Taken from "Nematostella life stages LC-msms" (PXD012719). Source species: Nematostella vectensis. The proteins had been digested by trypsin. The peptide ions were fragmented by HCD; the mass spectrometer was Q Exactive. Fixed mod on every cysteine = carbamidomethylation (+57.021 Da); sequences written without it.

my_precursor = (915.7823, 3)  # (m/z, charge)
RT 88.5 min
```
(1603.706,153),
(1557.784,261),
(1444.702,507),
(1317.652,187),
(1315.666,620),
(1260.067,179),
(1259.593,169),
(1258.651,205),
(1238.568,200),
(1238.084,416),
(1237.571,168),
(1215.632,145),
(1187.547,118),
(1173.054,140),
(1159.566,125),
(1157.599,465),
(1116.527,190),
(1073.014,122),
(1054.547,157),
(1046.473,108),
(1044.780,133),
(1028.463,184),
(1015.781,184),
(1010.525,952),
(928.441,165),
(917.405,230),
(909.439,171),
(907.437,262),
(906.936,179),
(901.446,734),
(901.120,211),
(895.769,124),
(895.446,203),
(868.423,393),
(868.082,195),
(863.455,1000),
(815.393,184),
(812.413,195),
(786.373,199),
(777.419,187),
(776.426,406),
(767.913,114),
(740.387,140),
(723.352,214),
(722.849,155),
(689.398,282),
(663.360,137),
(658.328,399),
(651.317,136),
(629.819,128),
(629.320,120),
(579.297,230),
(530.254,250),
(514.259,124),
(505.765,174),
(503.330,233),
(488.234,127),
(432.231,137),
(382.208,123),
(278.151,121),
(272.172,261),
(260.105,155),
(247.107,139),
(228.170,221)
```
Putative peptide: no confident match
Measured neutral mass: 2744.325 Da